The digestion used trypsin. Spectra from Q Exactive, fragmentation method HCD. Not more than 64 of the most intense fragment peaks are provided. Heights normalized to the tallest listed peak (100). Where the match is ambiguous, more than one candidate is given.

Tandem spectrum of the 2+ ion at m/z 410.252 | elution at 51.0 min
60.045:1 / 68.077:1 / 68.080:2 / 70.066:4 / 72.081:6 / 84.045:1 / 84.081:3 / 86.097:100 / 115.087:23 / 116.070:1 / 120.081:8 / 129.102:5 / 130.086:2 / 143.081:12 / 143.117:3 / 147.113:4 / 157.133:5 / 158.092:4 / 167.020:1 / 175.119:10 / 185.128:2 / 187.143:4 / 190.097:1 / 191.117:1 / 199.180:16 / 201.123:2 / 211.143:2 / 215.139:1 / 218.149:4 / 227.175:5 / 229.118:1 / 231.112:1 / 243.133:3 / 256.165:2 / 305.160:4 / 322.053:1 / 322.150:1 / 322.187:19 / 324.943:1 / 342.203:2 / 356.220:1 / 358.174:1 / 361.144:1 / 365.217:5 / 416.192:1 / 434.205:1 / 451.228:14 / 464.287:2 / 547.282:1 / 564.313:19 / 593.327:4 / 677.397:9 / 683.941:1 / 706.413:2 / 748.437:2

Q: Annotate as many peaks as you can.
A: 147.113 is y1 +K, 218.149 is y2 +A, 365.217 is y3 +F, 464.287 is y4 +V, 593.327 is y5 +E, 706.413 is y6 +L, 227.175 is b2 +LL, 356.220 is b3 +E, 129.102 is y1-18, 130.086 is y1-17, 201.123 is y2-17, 199.180 is a2, 215.139 is int LE-28, 229.118 is int EV, 243.133 is int LE, 342.203 is int LEV, 72.081 is Imm-V, 84.045 is Imm-E-18, 84.081 is Imm-K-17, 86.097 is Imm-L/I, 120.081 is Imm-F

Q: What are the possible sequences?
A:
1. LLEVFAK: 0.99

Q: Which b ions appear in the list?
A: b2 and b3.

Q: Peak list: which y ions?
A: y1, y2, y3, y4, y5 and y6.